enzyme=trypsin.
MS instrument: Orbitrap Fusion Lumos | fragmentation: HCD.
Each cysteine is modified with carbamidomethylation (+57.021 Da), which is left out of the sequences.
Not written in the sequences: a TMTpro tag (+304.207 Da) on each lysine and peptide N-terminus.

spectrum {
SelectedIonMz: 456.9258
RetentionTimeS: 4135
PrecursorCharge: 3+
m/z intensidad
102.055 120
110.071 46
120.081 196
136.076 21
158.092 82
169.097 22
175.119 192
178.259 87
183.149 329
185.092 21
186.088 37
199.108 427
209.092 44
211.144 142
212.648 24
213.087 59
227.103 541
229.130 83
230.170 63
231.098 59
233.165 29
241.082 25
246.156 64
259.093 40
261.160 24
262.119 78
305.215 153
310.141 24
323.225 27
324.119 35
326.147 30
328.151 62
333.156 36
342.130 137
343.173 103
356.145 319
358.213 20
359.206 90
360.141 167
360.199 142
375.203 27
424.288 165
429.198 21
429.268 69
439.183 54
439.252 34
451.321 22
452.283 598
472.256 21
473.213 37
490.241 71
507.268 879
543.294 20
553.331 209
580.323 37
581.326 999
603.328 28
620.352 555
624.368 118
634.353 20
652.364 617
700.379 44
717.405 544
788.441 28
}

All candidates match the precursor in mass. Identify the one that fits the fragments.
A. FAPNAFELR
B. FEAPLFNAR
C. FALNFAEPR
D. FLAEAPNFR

Pick B, FEAPLFNAR. Compare the matched b and y ions: 3 for A, 11 for B, 3 for C and 2 for D.

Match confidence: 0.99
Fragment assignments: 175.119 is y_1 +R; 246.156 is y_2 +A; 360.199 is y_3 +N; 507.268 is y_4 +F; 620.352 is y_5 +L; 717.405 is y_6 +P; 359.206 is y_6++; 788.441 is y_7 +A; 452.283 is b_1 +F; 581.326 is b_2 +E; 652.364 is b_3 +A; 158.092 is y_1-NH3; 229.130 is y_2-NH3; 343.173 is y_3-NH3; 490.241 is y_4-NH3; 603.328 is y_5-NH3; 700.379 is y_6-NH3; 634.353 is b_3-H2O; 424.288 is a_1; 553.331 is a_2; 624.368 is a_3; 169.097 is int. AP; 183.149 is int. PL-CO; 186.088 is int. NA; 211.144 is int. PL; 233.165 is int. LF-CO; 261.160 is int. LF; 262.119 is int. FN; 333.156 is int. FNA; 358.213 is int. PLF; 375.203 is int. LFN; 472.256 is int. PLFN; 543.294 is int. PLFNA; 102.055 is E immonium; 120.081 is F immonium; 305.215 is intact tag